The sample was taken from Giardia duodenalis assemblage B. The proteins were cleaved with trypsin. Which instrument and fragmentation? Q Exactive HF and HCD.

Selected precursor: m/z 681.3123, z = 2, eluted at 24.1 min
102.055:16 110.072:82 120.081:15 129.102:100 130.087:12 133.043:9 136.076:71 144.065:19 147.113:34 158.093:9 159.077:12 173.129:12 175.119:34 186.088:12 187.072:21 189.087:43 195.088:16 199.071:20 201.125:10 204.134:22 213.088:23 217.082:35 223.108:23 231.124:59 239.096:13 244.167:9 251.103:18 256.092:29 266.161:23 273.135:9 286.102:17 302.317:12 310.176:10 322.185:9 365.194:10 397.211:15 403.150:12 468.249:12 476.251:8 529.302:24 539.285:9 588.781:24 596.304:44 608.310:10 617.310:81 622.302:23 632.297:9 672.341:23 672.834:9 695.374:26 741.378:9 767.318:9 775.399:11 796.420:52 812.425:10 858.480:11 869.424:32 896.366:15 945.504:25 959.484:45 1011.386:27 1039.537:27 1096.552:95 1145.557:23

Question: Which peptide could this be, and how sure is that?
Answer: DTGEYTVGAASYK (confidence 99%)

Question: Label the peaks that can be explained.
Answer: 129.10 (y1-H2O); 136.08 (immonium Y); 796.42 (y8); 959.48 (y9); 596.30 (y6); 189.09 (a2); 217.08 (b2); 147.11 (y1); 256.09 (b3-H2O); 695.37 (y7); 1145.56 (y11); 199.07 (b2-H2O); 102.06 (immonium E); 397.21 (y3); 468.25 (y4); 403.15 (b4); 130.09 (y1-NH3); 310.18 (y2); 539.29 (y5)

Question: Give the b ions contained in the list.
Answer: b2 and b4.

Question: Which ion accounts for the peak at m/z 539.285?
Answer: m/z 539.285 corresponds to y5, i.e. the last 5 residues (AASYK), charge 1+.

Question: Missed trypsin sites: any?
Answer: None were missed.